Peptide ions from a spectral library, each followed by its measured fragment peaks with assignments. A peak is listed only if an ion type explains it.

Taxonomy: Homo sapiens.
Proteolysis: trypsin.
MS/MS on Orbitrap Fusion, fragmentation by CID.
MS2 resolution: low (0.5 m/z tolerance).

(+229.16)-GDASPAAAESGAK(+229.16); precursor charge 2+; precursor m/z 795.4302
1) 287.3/4.7 b1
2) 376.2/17.7 y1
3) 402.3/56.7 b2
4) 403.1/5.0 b2 isotope
5) 445.2/4.2 a3
6) 447.4/7.2 y2
7) 473.3/21.1 b3
8) 504.4/18.1 y3
9) 532.3/19.4 a4
10) 542.3/8.5 b4-H2O
11) 560.3/49.5 b4
12) 561.3/4.1 b4 isotope
13) 591.3/50.1 y4
14) 592.3/5.4 y4 isotope
15) 639.4/3.0 b5-H2O
16) 700.3/5.5 a6
17) 702.3/4.8 y5-H2O
18) 720.3/17.6 y5
19) 721.3/3.0 y5 isotope
20) 728.3/22.2 b6
21) 729.3/4.2 b6 isotope
22) 771.3/8.9 a7
23) 786.3/26.1 parent-H2O++
24) 799.3/5.1 b7
25) 862.3/20.1 y7
26) 870.3/19.5 b8
27) 933.3/5.5 y8
28) 999.3/31.5 b9
29) 1012.5/4.2 y9-H2O
30) 1030.6/100.0 y9
31) 1117.5/25.7 y10
32) 1188.3/46.9 y11
33) 1214.3/14.4 b12
P(correct): 99%